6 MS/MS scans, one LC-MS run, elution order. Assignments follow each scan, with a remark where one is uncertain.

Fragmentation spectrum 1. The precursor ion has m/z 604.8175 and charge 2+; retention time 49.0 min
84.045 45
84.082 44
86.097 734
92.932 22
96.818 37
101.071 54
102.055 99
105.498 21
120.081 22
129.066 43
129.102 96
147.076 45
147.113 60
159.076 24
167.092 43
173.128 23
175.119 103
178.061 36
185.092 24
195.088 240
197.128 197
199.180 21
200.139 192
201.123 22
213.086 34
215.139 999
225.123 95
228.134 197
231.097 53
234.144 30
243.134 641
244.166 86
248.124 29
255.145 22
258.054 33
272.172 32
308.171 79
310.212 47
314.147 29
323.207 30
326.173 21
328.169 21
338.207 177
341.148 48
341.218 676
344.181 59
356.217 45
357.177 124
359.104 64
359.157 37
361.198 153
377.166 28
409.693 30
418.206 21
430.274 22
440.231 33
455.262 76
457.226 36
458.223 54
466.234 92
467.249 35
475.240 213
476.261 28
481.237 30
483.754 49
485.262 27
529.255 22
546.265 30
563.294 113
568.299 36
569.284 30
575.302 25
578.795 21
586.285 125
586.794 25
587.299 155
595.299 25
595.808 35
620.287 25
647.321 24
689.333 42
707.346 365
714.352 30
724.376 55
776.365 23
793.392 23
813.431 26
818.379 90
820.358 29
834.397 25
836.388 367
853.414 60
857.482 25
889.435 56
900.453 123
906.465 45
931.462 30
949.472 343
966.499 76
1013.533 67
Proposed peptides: {"GHISVQPQGER as its M+1 isotope": 0.45, "another sequence or form": 0.55}
Precursor neutral mass: 1207.620 Da (M+1 peak)
Assigned peaks:
immonium L/I	86.097
b2	195.088
y8	900.453
y1	175.119
immonium E	102.055
b3	308.171
y9	1013.533
immonium Q	101.071
immonium E-H2O	84.045
a2	167.092
y6	714.352
b5-H2O	476.261
y7	813.431
precursor-H2O++	595.299

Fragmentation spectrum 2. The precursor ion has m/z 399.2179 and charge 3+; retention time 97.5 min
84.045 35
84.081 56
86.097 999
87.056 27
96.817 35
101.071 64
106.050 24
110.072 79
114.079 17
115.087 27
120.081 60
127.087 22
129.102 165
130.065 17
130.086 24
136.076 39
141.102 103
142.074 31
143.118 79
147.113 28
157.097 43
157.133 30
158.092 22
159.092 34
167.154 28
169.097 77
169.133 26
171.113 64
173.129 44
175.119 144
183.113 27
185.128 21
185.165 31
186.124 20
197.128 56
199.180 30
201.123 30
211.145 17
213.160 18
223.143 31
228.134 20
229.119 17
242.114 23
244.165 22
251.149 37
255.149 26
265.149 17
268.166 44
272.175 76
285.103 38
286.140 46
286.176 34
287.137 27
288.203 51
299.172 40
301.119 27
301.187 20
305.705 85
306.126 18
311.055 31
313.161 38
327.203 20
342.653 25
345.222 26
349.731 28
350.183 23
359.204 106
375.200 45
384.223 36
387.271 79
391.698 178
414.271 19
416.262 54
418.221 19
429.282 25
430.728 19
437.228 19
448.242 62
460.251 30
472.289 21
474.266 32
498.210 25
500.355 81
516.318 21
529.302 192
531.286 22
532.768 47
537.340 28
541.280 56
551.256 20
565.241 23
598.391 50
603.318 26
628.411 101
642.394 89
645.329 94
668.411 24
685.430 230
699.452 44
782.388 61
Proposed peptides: {"IWLHNDQIR as its M+1 isotope": 0.99}
Precursor neutral mass: 1194.632 Da (M+1 peak)
Assigned peaks:
immonium L/I	86.097
y6++	391.698
y1	175.119
y5	645.329
immonium H	110.072
a2	272.175
immonium Q	101.071
y7++	448.242
y6	782.388
y8++	541.280
y3	416.262
y2	288.203
y8-NH3++	532.768
immonium Q-NH3	84.045
immonium W	159.092
immonium N	87.056
y1-NH3	158.092
y4	531.286
internal WLH	437.228

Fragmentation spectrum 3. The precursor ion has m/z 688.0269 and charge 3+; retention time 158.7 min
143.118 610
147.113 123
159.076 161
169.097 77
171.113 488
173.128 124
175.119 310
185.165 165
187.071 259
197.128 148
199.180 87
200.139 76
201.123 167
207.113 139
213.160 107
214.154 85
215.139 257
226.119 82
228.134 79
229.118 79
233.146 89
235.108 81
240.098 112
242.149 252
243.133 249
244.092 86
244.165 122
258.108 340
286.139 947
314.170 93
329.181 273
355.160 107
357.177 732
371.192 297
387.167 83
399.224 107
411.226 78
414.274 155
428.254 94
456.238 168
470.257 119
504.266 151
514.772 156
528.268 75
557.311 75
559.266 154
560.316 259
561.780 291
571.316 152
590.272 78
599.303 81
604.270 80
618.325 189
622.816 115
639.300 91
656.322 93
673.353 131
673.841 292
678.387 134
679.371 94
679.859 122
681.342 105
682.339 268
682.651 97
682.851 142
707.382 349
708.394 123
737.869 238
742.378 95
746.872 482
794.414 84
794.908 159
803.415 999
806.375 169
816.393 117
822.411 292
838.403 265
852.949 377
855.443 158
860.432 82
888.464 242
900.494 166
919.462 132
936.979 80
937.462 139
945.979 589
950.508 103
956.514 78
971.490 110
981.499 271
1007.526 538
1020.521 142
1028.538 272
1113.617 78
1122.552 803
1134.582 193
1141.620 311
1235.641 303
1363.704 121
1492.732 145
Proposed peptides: {"VADAVIEQLN(deam)GKDFGGSALR as its M+1 isotope": 0.90}
Precursor neutral mass: 2061.059 Da (M+1 peak)
Assigned peaks:
y15++	803.415
b3	286.139
y11	1122.552
b4	357.177
a2	143.118
y18++	945.979
y10	1007.526
b2	171.113
y14++	746.872
y16++	852.949
y7	707.382
internal EQ	258.108
y1	175.119
y12	1235.641
internal IEQ	371.192
y13-NH3++	673.841
y8	822.411
y11++	561.780
a4	329.181
y19++	981.499
internal AD	187.071
y6	560.316
internal IE-CO	215.139
internal QL	242.149
internal IE	243.133
y17++	888.464
y14-H2O++	737.869
y12++	618.325
internal LN(deam)-CO	201.123
internal VI-CO	185.165
internal SA	159.076
y15-NH3++	794.908
y10++	504.266
y14	1492.732
y18-NH3++	937.462
y13	1363.704
internal VIEQ	470.257
internal EQ-H2O	240.098
internal VI	213.160
internal DAVI	399.224
y9	950.508
b14-H2O++	742.378
internal QL-CO	214.154
y15-H2O++	794.414
y18-H2O++	936.979
internal LN(deam)	229.118

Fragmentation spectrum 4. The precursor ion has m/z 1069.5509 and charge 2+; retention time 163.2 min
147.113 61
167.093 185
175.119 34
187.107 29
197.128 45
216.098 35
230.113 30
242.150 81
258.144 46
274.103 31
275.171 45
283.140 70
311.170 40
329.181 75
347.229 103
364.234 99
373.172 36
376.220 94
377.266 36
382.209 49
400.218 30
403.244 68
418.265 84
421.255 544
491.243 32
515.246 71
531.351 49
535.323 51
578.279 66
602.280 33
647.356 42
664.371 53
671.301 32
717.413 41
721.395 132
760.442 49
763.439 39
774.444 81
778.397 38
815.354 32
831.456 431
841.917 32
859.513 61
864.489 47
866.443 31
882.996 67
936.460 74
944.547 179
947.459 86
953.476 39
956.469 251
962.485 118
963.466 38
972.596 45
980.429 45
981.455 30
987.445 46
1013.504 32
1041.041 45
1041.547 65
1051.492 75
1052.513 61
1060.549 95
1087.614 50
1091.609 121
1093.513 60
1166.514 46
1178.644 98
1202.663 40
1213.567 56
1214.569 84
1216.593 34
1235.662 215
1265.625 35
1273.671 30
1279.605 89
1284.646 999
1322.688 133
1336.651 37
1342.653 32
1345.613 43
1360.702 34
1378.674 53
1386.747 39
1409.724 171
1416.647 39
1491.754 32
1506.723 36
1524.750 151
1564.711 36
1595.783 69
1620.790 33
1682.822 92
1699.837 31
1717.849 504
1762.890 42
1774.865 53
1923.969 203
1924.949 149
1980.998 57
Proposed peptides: {"LLH(cam)PELVIDDASSLSDTQK": 0.70, "another sequence or form": 0.30}
Precursor neutral mass: 2137.087 Da
Assigned peaks:
b3	421.255
y16	1717.849
y17++	956.469
precursor-H2O++	1060.549
y3	376.220
y12	1279.605
y17-H2O++	947.459
y10	1051.492
y9	936.460
b3-H2O	403.244
y5	578.279
b7	859.513
y1	147.113
y13	1378.674
b9	1087.614
b6	760.442
y2-NH3	258.144
y11	1166.514
y2	275.171
b8	972.596
b16	1762.890
b5	647.356
y7	778.397
b12	1360.702
y15	1620.790
y4	491.243
y14	1491.754
internal DAS	274.103
y16-H2O	1699.837
b11	1273.671

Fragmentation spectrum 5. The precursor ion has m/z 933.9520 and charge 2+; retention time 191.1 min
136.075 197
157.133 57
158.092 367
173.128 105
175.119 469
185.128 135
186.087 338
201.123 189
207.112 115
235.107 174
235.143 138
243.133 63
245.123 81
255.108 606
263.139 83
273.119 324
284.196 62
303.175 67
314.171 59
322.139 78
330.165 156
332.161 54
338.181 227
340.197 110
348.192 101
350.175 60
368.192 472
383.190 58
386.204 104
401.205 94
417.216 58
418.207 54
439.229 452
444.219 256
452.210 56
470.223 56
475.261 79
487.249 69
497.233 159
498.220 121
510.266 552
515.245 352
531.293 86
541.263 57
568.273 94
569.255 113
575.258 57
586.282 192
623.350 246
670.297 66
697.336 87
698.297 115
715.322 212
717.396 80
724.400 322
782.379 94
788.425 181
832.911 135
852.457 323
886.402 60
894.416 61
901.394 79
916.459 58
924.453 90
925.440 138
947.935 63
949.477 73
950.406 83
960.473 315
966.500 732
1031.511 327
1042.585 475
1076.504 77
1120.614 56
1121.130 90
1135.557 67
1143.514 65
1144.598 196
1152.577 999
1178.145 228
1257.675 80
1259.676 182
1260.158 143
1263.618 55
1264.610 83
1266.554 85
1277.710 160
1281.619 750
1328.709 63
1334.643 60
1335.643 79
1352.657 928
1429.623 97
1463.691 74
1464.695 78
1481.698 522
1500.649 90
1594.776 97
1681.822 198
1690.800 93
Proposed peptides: {"(cam)-GASLEAEWNQTLATYR": 0.25, "another sequence or form": 0.75}
Precursor neutral mass: 1865.889 Da
Assigned peaks:
y9	1152.577
y11	1352.657
y10	1281.619
y8	966.500
b3-H2O	255.108
y4	510.266
y12	1481.698
b4-H2O	368.192
y1	175.119
y3	439.229
a2	158.092
b5	515.245
b2	186.087
b3	273.119
y7	852.457
y6	724.400
y5	623.350
y2	338.181
b7	715.322
y14	1681.822
immonium Y	136.075
b6	586.282
internal SL	201.123
b5-H2O	497.233
internal SLE	330.165
precursor-NH3++	925.440
internal LA	185.128
internal SL-CO	173.128
b4	386.204
y13	1594.776
internal ASLE	401.205
b6-H2O	568.273
a3	245.123
y11-H2O 13C	1335.643
y12-H2O 13C	1464.695
y12-H2O	1463.691
y8-NH3	949.477
a5	487.249
y9-NH3	1135.557
b10	1143.514
internal LE	243.133
y11-H2O	1334.643
internal LEA	314.171
internal LA-CO	157.133
y10-H2O	1263.618

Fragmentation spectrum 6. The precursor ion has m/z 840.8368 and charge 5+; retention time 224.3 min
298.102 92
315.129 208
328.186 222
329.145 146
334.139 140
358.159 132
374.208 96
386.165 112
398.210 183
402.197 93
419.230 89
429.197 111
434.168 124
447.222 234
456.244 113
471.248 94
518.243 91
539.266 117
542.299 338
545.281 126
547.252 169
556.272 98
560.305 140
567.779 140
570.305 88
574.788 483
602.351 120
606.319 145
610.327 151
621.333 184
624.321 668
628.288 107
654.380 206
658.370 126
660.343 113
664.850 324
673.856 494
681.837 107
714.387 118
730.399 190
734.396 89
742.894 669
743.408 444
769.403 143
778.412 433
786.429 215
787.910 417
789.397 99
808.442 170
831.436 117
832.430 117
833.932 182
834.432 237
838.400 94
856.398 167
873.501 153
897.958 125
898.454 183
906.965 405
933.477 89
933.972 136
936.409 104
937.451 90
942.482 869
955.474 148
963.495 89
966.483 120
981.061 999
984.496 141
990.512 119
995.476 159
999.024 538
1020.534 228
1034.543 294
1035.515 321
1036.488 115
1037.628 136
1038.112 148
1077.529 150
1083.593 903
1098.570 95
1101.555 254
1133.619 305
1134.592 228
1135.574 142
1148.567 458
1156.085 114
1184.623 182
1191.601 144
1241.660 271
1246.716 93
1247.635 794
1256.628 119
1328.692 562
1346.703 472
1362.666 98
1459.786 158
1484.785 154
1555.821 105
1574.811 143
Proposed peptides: {"VINELDGHAQAVVIDIEADQAIAEQAGVSGTPTVQLFHNK as its M+2 isotope": 0.99}
Precursor neutral mass: 4199.148 Da (M+2 peak)
Assigned peaks:
y9	1083.593
y18++	942.482
b12	1247.635
y14++	742.894
b12++	624.321
y12	1328.692
y19++	999.024
b13++	673.856
b11++	574.788
b13	1346.703
b11	1148.567
y15++	778.412
b15++	787.910
y17++	906.965
y9++	542.299
y12++	664.850
y20++	1034.543
y11	1241.660
b21++	1101.555
y16-NH3++ 13C	834.432
internal VID	328.186
y6	786.429
internal ADQ	315.129
b14++	730.399
y11++	621.333
y17-NH3++	898.454
y3	398.210
y16-NH3++	833.932
b14	1459.786
y14	1484.785
b10	1077.529
internal AEQ	329.145
y23++	1191.601
b15	1574.811
y6-NH3	769.403
y18-NH3++	933.972
internal ELD	358.159
y4	545.281
y5	658.370
y17-H2O++	897.958
y19-NH3++	990.512
y13++	714.387
b10++	539.266
y22++	1156.085
b4	456.244
internal ADQA	386.165
internal DIEA	429.197
y15	1555.821
y21++	1098.570
y18-H2O++	933.477

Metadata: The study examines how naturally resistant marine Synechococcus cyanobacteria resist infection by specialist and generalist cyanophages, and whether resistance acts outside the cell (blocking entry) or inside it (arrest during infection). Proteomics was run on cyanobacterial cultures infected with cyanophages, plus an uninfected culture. Proteins extracted in 2% SDC with sonication, reduced, alkylated and digested twice with trypsin, desalted on C18 tips; label-free reverse-phase nanoLC (180 min gradient) on a Q Exactive Plus, positive mode, top-10 HCD. The sample: organism: Synechococcus; treatment: uninfected. The protein sample was treated with trypsin for digestion. Fragmentation: HCD.